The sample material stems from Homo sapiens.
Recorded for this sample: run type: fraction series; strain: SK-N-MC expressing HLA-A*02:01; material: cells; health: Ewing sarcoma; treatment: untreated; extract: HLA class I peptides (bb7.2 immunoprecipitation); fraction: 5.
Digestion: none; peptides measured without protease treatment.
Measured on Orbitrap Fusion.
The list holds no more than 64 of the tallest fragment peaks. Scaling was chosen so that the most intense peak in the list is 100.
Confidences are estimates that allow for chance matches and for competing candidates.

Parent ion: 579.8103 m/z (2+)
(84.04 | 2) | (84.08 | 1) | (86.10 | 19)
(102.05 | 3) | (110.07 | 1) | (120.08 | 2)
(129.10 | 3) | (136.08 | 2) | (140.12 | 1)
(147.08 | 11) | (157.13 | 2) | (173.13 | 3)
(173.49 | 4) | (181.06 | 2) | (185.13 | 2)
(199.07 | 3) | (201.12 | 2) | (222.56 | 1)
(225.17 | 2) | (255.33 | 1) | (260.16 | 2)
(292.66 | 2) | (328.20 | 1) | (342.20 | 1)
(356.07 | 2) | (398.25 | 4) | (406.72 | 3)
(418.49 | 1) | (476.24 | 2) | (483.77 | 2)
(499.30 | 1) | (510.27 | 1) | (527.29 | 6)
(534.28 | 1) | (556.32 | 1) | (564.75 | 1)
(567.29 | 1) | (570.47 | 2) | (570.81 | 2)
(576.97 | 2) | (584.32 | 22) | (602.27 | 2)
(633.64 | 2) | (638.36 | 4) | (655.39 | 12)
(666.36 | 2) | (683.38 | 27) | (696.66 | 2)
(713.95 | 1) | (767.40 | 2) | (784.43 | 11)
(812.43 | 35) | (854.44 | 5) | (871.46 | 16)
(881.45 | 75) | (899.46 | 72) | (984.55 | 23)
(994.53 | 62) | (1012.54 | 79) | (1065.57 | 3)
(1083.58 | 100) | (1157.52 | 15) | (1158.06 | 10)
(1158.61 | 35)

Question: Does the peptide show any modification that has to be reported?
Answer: No, none to report.

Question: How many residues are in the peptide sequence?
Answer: Residues: 11.

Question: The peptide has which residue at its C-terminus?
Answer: Glycine (G)

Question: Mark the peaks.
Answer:
147.08 y2
260.16 y3
476.24 y5
398.25 b3
527.29 b4
584.32 b5
292.66 b5²⁺
683.38 b6
342.20 b6²⁺
812.43 b7
406.72 b7²⁺
899.46 b8
1012.54 b9
1083.58 b10
510.27 b4-NH3
567.29 b5-NH3
666.36 b6-NH3
881.45 b8-H2O
994.53 b9-H2O
1065.57 b10-H2O
499.30 a4
556.32 a5
655.39 a6
784.43 a7
871.46 a8
984.55 a9
570.81 precursor-H2O²⁺
1158.61 precursor
157.13 int. LA-CO
173.13 int. SL-CO
185.13 int. LA
201.12 int. SL
84.04 imm E-H2O
86.10 imm L/I
102.05 imm E

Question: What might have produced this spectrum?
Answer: RIQEGVESLAG (prob. 99%)

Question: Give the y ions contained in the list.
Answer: y2, y3 and y5.